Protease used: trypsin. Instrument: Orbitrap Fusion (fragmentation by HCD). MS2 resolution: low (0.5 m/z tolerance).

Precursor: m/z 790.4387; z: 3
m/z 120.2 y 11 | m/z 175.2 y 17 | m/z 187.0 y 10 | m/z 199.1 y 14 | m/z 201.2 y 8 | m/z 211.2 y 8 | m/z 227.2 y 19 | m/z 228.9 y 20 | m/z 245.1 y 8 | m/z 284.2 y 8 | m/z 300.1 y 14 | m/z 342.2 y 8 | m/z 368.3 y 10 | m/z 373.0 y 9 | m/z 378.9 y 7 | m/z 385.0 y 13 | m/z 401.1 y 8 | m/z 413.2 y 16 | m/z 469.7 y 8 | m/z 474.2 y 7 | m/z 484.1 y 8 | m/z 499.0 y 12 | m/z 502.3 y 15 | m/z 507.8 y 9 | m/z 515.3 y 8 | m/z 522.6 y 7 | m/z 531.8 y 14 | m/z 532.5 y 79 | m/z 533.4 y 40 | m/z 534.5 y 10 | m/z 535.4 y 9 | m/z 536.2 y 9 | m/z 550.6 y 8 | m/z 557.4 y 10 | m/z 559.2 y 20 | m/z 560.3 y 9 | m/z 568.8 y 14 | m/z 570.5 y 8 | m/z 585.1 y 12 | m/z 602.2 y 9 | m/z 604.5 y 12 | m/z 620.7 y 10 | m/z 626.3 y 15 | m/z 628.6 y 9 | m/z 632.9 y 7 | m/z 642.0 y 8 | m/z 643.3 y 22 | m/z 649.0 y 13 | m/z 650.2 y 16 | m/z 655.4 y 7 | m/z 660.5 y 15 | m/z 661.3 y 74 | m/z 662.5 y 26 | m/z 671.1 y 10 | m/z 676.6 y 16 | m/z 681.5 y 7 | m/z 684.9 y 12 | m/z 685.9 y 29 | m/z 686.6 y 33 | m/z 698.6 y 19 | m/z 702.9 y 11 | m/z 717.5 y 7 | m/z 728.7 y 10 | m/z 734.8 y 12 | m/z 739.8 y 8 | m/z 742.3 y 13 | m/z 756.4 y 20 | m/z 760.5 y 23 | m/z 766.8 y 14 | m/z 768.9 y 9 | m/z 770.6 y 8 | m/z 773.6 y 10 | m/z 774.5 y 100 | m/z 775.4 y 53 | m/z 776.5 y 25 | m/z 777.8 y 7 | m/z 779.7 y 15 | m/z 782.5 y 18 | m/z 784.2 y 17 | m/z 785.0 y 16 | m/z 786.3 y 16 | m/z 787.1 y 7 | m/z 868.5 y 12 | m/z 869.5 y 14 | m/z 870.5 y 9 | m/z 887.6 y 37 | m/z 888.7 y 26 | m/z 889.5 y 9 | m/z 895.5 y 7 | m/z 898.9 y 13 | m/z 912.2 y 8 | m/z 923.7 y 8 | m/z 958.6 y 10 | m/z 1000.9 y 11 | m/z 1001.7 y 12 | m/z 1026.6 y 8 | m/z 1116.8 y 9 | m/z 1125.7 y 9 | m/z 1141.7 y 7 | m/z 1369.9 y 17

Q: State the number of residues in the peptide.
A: 21 residues.

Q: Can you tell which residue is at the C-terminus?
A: Arginine (R).

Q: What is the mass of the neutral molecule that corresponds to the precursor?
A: Using (m/z − 1.00728) × 3, the mass is 2368.294 Da.

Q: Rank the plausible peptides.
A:
- IDAIKLDVEGAEDLILEPFLR - confident

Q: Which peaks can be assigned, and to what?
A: immonium F (120.2), y1+ (175.2), a2+ (201.2), b2-H2O+ (211.2), b3+ (300.1), b4+ (413.2), y4-NH3+ (515.3), y4+ (532.5), y5-H2O+ (643.3), y5+ (661.3), y5+ iso1 (662.5), b13-H2O++ (676.6), y12++ (686.6), b14++ or y13-H2O++ (742.3), y6+ (774.5), y6+ iso1 (775.4), b8+ (868.5), y7-H2O+ (869.5), y7-H2O+ iso1 (870.5), y7+ (887.6), y7+ iso1 (888.7), b11+ (1125.7), b13+ (1369.9)

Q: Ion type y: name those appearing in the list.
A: y1, y4, y5, y6, y7 and y12.